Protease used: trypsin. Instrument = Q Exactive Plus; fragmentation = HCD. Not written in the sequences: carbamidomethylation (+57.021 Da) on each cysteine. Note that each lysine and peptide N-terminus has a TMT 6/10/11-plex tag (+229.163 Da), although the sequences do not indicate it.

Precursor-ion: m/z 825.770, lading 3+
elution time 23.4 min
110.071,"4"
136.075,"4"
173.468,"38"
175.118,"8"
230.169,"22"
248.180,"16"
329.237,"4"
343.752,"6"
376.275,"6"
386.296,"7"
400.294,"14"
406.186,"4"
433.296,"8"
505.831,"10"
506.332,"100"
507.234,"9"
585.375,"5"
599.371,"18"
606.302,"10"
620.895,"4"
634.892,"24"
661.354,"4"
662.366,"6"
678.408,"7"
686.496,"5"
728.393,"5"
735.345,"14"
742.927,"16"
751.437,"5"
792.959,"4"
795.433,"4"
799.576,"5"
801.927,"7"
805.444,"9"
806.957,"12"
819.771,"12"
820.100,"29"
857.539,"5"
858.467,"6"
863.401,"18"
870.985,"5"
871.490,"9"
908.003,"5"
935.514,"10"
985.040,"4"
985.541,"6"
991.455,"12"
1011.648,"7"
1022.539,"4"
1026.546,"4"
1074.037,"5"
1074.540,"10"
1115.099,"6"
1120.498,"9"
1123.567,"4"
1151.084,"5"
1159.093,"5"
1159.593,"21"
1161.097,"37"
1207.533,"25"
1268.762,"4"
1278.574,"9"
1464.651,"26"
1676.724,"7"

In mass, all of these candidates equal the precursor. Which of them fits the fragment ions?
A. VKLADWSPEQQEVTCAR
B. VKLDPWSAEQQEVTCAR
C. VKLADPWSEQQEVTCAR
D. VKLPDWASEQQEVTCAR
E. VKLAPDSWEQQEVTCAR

Option D.

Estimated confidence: confident, 99%
Explained peaks: y1 = 175.12, intact tag = 230.17, b1 = 329.24, b2^2+ = 343.75, b3^2+ = 400.29, y3 = 406.19, b5^2+ = 506.33, y4 = 507.23, b6^2+ = 599.37, y5 = 606.30, b7^2+ = 634.89, b8^2+ = 678.41, b2 = 686.50, y6 = 735.35, b9^2+ = 742.93, b3 = 799.58, b10^2+ = 806.96, p-H2O^3+ = 819.77, p-NH3^3+ = 820.10, y7 = 863.40, b11^2+ = 870.99, b11^2+ M+1 = 871.49, b12^2+ = 935.51, b13^2+ = 985.04, b13^2+ M+1 = 985.54, y8 = 991.46, b5 = 1011.65, y16^2+ = 1074.04, y16^2+ M+1 = 1074.54, y9 = 1120.50, y10 = 1207.53, b7 = 1268.76, y11 = 1278.57, y12 = 1464.65, y14 = 1676.72